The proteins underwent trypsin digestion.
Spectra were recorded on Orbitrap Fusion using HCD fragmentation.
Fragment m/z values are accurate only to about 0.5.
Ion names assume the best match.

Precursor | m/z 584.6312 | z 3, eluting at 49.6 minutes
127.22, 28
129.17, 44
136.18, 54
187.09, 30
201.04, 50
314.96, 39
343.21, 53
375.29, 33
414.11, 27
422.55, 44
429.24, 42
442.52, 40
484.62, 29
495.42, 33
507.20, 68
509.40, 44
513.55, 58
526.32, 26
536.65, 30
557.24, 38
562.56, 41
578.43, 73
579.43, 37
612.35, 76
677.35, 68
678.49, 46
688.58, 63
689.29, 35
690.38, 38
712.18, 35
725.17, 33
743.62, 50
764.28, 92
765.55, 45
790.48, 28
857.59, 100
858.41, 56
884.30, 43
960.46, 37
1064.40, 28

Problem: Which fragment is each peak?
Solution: {"y5": 507.20, "y6 +A": 578.43, "y7 +V": 677.35, "y8 +S": 764.28, "b6": 612.35, "b7 +M": 743.62, "b8 +N": 857.59, "b8²⁺": 429.24, "a1 or y1-H2O": 129.17, "y6+i": 579.43, "b8+i": 858.41}

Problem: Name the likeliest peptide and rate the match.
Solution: RLGADVMNMSVASSSVK (prob. 99%)

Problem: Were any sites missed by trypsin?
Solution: The peptide has 1, after R1.